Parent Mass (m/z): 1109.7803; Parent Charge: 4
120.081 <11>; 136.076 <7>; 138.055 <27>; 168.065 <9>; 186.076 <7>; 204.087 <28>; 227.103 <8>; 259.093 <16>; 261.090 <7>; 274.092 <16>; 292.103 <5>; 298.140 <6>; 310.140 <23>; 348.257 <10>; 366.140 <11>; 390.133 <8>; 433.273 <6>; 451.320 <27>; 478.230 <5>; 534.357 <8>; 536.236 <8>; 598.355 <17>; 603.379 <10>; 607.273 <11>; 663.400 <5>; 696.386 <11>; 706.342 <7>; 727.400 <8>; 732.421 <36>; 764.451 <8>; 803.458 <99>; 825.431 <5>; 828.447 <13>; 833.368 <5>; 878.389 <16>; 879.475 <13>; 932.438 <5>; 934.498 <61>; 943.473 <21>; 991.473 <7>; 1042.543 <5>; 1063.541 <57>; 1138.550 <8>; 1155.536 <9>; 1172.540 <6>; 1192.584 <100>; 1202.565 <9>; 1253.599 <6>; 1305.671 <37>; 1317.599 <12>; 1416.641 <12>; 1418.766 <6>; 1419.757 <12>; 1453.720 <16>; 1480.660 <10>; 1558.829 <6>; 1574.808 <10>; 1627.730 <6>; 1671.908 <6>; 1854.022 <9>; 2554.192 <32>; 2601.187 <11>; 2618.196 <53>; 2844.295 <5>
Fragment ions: immonium F at 120.081; immonium Y at 136.076; int(PE) at 227.103; int(EE) at 259.093; int(ME) at 261.090; int(PAE) at 298.140; int(PPD) at 310.140; int(MEE) at 390.133; b1 at 433.273; y1 at 451.320; int(PPDPA) at 478.230; y2-CH4SO at 534.357; int(PEPPD) at 536.236; y2 at 598.355; b3 at 603.379; int(PPDPAE) at 607.273; y3-CH4SO at 663.400; y3 at 727.400; b4 at 732.421; y4-CH4SO at 764.451; b5 at 803.458; y4 at 828.447; y5-CH4SO at 879.475; b6 at 934.498; y5 at 943.473; y6 at 1042.543; b7 at 1063.541; b8 at 1192.584; y7 at 1202.565; y8-CH4SO at 1253.599; b9 at 1305.671; y8 at 1317.599; y9 at 1480.660; b12-H2O at 1574.808; y10 at 1627.730; y20-CH4SO at 2554.192; y20-NH3 at 2601.187; y20 at 2618.196; y22 at 2844.295
Proposed sequence: (+304.21)-QGLEAMEEILSSPEPPDPAEVGDLFYDC(+57.02)VDTEM(+15.99)K(+304.21)
Estimated probability: 0.99
Mods: a TMTpro tag on the N-terminus, carbamidomethylation on C28, oxidation on M33 and a TMTpro tag on K34
Chemical formula: C180[13C]14H301N39[15N]4O68S3
Neutral mass: 4435.092 Da

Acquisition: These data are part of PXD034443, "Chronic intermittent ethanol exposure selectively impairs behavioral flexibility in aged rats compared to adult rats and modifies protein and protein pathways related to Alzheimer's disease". Species of origin: Rattus norvegicus. Conditions of this sample: material: hippocampus; time: aged (70 weeks old at start); tmt mix: ethanol gavage and water gavage rats; fraction: 14. Protein digestion was performed with trypsin. Measurements were performed with Q Exactive HF as the instrument.